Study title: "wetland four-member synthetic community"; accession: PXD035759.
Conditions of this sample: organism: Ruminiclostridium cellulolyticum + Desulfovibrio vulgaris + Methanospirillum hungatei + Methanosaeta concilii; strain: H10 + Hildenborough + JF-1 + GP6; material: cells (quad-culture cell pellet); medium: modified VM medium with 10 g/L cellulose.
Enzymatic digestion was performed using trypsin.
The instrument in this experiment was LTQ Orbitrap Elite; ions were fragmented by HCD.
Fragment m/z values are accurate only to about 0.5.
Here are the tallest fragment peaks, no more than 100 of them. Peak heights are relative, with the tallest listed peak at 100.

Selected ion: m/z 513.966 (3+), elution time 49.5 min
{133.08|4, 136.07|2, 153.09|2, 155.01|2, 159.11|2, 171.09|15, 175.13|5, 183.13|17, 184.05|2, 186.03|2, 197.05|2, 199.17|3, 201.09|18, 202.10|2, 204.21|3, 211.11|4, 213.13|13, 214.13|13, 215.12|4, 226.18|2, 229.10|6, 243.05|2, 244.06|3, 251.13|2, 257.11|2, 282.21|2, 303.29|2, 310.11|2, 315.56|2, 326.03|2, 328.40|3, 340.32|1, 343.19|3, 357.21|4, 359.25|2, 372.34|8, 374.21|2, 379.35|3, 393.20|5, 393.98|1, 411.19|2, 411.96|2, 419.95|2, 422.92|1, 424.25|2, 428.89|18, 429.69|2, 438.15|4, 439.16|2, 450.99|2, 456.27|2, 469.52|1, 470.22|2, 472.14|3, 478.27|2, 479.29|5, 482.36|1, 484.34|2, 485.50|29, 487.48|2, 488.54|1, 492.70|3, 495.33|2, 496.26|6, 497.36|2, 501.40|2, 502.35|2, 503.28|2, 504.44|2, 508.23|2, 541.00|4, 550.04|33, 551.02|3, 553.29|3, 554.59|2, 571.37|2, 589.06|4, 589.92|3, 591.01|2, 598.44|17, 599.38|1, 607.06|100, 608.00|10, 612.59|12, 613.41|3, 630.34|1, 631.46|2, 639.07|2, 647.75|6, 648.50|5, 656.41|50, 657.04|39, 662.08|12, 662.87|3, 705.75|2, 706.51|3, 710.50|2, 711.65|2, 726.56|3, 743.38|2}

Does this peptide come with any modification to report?
Nope.

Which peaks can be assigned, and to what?
y_1 +R = 175.13; y_6 = 743.38; y_7²⁺ +L = 428.89; y_8²⁺ +L = 485.50; y_9²⁺ +E = 550.04; y_10²⁺ +N = 607.06; y_11²⁺ +V = 656.41; b_2 +EV = 229.10; b_5 +VNE = 571.37; a_2 = 201.09

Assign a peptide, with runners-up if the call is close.
  EVVNELLIELGRR: confident